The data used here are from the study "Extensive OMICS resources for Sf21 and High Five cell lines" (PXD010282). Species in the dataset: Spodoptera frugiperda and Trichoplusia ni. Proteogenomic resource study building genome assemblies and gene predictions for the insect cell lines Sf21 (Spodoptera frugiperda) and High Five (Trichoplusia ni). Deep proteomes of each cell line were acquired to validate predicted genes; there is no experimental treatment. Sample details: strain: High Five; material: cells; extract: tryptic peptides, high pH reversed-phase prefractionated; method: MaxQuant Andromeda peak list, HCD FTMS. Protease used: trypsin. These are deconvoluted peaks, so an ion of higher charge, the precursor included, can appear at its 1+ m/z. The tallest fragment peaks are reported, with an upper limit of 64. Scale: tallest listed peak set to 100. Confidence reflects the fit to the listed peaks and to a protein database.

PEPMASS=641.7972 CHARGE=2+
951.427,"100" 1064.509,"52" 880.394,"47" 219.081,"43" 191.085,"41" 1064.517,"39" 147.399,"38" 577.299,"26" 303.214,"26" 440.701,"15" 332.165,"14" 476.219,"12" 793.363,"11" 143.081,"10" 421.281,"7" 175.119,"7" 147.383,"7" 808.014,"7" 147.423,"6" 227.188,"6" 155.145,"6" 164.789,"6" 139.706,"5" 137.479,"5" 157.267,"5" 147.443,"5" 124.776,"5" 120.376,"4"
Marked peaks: y(8) = 951.427, y(7) = 880.394, b(2) = 219.081, a(2) = 191.085, y(9) = 1064.517, y(2) = 303.214, y(7)++ = 440.701, b(3) = 332.165, y(8)++ = 476.219, y(6) = 793.363, y(1) = 175.119
Proposed sequence: SMIASC(+57.02)SQDKR
Estimated confidence: 99%
Mods: carbamidomethylation on C6
Elemental formula: C49H87N17O19S2
Calculated monoisotopic mass: 1281.5806 Da
Precursor mass error: -0.6 ppm
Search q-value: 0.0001
Species: Trichoplusia ni